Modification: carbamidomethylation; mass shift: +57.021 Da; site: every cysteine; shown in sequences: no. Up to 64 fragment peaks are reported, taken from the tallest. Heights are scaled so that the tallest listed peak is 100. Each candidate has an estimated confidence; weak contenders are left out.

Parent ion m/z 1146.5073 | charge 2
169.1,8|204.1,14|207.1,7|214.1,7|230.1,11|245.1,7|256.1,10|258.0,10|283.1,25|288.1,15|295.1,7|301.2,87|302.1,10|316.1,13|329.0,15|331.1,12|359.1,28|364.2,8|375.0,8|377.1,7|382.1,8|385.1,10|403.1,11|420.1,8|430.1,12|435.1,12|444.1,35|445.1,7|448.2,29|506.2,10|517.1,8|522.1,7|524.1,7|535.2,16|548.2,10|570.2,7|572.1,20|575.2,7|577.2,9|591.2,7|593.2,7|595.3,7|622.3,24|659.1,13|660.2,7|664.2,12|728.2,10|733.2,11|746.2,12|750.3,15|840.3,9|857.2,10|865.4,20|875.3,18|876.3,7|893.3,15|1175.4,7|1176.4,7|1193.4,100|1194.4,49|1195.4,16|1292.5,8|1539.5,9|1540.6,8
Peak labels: none
Possible sequences: unidentified
Precursor neutral mass: 2291.000 Da

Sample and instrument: Protease: trypsin. Spectra were acquired by HCD fragmentation. Fragments were measured at unit resolution, so match them within 0.5 m/z.